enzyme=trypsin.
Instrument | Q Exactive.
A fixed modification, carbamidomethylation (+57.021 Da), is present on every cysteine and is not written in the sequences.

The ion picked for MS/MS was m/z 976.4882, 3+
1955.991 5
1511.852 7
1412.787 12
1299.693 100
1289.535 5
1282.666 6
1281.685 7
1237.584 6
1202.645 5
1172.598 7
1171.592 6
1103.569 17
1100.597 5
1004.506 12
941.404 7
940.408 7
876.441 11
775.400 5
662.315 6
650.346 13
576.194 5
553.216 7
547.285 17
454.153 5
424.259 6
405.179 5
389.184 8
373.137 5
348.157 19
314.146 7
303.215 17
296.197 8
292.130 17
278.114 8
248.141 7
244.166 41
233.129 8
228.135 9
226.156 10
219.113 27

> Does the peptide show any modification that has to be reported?
No modifications to list.

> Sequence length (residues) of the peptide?
It contains 25 residues.

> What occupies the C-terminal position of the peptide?
The residue is lysine (K).

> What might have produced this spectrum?
1) LAYQEDGYYNAQVIPVVQTLDEDRK (99%)

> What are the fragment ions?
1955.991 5 unknown
1511.852 7 y13
1412.787 12 y12
1299.693 100 y11
1289.535 5 unknown
1282.666 6 y11-NH3
1281.685 7 y11-H2O
1237.584 6 unknown
1202.645 5 y10
1172.598 7 unknown
1171.592 6 unknown
1103.569 17 y9
1100.597 5 unknown
1004.506 12 y8
941.404 7 b8 13C
940.408 7 b8
876.441 11 y7
775.400 5 y6
662.315 6 y5
650.346 13 y11 2+
576.194 5 unknown
553.216 7 unknown
547.285 17 y4
454.153 5 unknown
424.259 6 int(PVVQ)
405.179 5 unknown
389.184 8 unknown
373.137 5 int(QED)
348.157 19 unknown
314.146 7 int(NAQ)
303.215 17 y2
296.197 8 int(PVV)
292.130 17 int(YQ)
278.114 8 int(YN)
248.141 7 unknown
244.166 41 unknown
233.129 8 unknown
228.135 9 int(QV)
226.156 10 unknown
219.113 27 unknown

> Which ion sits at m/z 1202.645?
The peak at m/z 1202.645 is y10: the last 10 residues (VVQTLDEDRK), charge 1+.

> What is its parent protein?
Outer membrane protein assembly factor BamA (NITMOv2_3540, A0A0K2GH52), residues 158 to 182.

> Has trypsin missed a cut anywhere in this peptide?
Cleavage was missed after R24, for a total of 1.